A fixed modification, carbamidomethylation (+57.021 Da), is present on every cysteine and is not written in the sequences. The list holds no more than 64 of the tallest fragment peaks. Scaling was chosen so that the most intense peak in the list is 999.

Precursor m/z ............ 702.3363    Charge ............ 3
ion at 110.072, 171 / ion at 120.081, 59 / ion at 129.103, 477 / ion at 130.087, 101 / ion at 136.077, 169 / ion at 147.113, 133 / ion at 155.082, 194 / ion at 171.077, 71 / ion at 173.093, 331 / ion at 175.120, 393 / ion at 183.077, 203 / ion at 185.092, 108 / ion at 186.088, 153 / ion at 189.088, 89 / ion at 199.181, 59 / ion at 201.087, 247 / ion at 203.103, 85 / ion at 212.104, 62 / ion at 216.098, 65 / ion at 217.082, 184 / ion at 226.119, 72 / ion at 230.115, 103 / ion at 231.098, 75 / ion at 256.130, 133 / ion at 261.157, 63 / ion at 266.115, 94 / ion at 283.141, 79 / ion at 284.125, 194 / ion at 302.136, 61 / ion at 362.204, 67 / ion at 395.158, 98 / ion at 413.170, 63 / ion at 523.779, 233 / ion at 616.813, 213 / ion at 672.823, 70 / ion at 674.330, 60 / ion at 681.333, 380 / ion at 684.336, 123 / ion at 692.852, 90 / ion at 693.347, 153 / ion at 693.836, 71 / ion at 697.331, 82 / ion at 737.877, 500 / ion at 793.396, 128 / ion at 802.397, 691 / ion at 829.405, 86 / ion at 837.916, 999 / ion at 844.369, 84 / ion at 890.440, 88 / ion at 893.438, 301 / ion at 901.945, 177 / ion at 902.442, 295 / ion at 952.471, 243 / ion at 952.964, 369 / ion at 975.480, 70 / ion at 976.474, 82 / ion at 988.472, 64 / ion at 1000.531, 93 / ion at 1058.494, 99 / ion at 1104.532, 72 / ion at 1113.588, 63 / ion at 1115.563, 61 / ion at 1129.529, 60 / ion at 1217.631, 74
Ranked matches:
* EATQ(deam)AEIEADRSYQHSLR	very high, 98%
Modifications: deamidation on Q4
Bond coverage: 10 of 17
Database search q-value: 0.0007
Observed mass: 2103.987 Da
Matched peaks: y1 at 175.120 | y8++ at 523.779 | y10++ at 616.813 | y11++ at 681.333 | y12++ at 737.877 | y13++ at 802.397 | y14++ at 837.916 | y15++ at 902.442 | y16++ at 952.964 | y17++ at 988.472 | b2 at 201.087 | b3 at 302.136 | y11-NH3++ at 672.823 | y13-H2O++ at 793.396 | y14-NH3++ at 829.405 | y15-H2O++ at 893.438 | b2-H2O at 183.077 | b3-H2O at 284.125 | b4-H2O at 413.170 | a2 at 173.093 | int(TQ(deam)-CO) at 203.103 | int(TQ(deam)) at 231.098 | immonium H at 110.072 | immonium Y at 136.077

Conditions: In terms of species, the sample is from Homo sapiens. The sample: material: integrin adhesion complexes from keratinocytes; time: 72 h culture; extract: DTBP-crosslinked integrin adhesion complex isolation, in-gel trypsin digestion. For digestion, trypsin was used. Acquired on Q Exactive HF.